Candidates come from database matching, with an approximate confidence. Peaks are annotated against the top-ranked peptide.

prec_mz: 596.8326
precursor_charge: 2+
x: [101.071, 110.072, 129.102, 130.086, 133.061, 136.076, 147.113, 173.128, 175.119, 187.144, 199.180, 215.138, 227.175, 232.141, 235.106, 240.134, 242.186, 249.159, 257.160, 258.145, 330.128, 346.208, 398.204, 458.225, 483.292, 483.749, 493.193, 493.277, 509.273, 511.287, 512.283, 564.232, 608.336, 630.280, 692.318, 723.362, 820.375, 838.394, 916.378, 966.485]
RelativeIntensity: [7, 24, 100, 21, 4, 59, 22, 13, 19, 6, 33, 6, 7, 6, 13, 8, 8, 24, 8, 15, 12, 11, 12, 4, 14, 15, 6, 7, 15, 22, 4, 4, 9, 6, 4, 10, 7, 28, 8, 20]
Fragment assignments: 147.11 is y1, 346.21 is y3, 509.27 is y4, 608.34 is y5, 723.36 is y6, 838.39 is y7, 966.49 is y8, 483.75 is y8(2+), 227.18 is b2, 129.10 is y1-H2O, 130.09 is y1-NH3, 257.16 is y2-H2O, 258.15 is y2-NH3, 820.38 is y7-H2O, 199.18 is a2, 235.11 is int YA, 242.19 is int LK, 330.13 is int DDV, 458.23 is int KDDV, 493.19 is int DDVY, 101.07 is Imm-Q, 136.08 is Imm-Y
What it could be: {"ILKDDVYAQK": 0.99}
Monoisotopic mass: 1191.6499 Da | Precursor error: +0.6 ppm | Explained intensity: 69% | Protein match: YCII-related domain-containing protein (NCU08954, Q1K6L1) | Location: 162-171 | Neutral mass: 1191.651 Da

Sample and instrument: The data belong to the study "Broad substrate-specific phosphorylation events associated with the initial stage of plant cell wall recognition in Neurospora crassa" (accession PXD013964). Derived from Neurospora crassa. Sample details: strain: FGSC 2489; genotype: wild type; medium: Vogel's salts, pre-grown on 2% sucrose; treatment: glucomannodextrins; dose: 2 mM; time: 2 minute. Digestion of the proteins employed trypsin. Which instrument? Q Exactive.